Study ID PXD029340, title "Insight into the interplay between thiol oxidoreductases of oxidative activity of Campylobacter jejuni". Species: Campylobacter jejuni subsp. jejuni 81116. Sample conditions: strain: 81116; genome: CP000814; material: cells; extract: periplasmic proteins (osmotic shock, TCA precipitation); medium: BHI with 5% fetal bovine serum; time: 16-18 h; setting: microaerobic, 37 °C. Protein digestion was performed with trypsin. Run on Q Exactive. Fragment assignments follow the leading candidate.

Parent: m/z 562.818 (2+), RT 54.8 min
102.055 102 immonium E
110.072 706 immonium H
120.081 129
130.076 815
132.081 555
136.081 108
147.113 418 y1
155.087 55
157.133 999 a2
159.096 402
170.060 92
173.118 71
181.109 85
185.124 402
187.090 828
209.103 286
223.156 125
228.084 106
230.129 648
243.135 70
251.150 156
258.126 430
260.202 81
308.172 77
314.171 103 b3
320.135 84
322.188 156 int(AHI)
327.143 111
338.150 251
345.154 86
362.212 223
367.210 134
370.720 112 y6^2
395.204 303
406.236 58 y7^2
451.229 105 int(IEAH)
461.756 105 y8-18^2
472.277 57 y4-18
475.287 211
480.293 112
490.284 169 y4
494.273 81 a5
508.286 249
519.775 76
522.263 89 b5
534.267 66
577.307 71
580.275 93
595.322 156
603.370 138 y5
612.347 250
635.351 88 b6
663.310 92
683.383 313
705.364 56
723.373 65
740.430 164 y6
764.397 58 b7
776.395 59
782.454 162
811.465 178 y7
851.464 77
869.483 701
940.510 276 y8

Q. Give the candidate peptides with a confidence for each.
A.
#1 AIEAHIETLK, probability 99%

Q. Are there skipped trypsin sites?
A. None were missed.